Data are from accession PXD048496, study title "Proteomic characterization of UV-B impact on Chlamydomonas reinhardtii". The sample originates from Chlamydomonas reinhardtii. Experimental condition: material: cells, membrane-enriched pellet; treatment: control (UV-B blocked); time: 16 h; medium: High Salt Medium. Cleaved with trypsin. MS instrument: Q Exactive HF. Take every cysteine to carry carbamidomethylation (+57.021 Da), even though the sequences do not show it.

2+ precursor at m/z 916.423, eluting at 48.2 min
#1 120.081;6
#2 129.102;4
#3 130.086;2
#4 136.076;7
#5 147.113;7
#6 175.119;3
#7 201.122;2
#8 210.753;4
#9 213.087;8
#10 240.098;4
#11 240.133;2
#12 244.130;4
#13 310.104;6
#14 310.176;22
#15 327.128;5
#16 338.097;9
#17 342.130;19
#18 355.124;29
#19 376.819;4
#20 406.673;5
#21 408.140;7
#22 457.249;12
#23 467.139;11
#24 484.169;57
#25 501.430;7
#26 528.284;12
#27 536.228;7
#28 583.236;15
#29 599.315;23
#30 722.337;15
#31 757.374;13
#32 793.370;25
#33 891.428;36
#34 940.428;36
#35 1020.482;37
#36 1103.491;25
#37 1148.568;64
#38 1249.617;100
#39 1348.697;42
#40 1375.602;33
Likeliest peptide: (fo)-NPDEVTKEEYAAFYK
Chance of being right: 85%
Alternative assignments: other (15%)
Monoisotopic mass: 1830.8312 Da
Cleavages seen: 12 of 14
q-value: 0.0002
From protein: Histidine kinase/HSP90-like ATPase domain-containing protein (CHLRE_09g386750v5, A8J1U1)
Protein positions: 273-287
Species: Chlamydomonas reinhardtii
Explained peaks: 147.113 -> y1 | 310.176 -> y2 | 457.249 -> y3 | 528.284 -> y4 | 599.315 -> y5 | 891.428 -> y7 | 1020.482 -> y8 | 1148.568 -> y9 | 1249.617 -> y10 | 1348.697 -> y11 | 240.098 -> b2 | 355.124 -> b3 | 484.169 -> b4 | 583.236 -> b5 | 1375.602 -> b12 | 129.102 -> y1-18 | 130.086 -> y1-17 | 338.097 -> b3-17 | 467.139 -> b4-17 | 327.128 -> a3 | 201.122 -> internal VT | 213.087 -> internal PD | 342.130 -> internal PDE | 120.081 -> imm. F | 136.076 -> imm. Y